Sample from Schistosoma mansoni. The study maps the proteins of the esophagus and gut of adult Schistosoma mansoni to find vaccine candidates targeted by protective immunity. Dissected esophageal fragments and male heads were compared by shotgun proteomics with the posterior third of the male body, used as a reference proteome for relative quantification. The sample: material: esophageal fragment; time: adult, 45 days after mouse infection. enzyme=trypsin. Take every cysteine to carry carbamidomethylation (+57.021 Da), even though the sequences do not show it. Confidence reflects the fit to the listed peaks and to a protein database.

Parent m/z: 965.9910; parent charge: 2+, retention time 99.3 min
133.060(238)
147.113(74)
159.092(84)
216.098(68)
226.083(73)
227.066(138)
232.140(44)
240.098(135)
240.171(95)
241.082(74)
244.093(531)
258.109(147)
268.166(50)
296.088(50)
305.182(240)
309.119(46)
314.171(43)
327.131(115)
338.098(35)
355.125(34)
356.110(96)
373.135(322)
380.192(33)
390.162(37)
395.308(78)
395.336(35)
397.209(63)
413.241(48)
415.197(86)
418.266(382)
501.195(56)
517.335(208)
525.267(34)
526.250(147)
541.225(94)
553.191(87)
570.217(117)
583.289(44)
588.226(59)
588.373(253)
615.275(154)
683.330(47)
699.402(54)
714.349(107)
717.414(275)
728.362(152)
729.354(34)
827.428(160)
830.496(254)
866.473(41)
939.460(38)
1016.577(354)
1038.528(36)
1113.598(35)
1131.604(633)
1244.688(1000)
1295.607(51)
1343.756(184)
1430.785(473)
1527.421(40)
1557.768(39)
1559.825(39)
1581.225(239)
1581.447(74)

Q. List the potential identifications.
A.
#1 DQEQSVLDWIEAVLGTK	99%

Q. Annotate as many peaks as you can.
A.
- 147.113: y1
- 159.092: Imm-W
- 216.098: a2
- 226.083: b2-H2O
- 227.066: b2-NH3
- 240.098: int. QE-H2O
- 244.093: b2
- 258.109: int. QE
- 305.182: y3
- 314.171: int. IEA
- 355.125: b3-H2O
- 356.110: b3-NH3
- 373.135: b3
- 413.241: int. IEAV
- 415.197: int. LDW
- 418.266: y4
- 501.195: b4
- 517.335: y5
- 570.217: b5-H2O
- 588.226: b5
- 588.373: y6
- 699.402: y7-H2O
- 717.414: y7
- 830.496: y8
- 1016.577: y9
- 1113.598: y10-H2O
- 1131.604: y10
- 1244.688: y11
- 1343.756: y12
- 1430.785: y13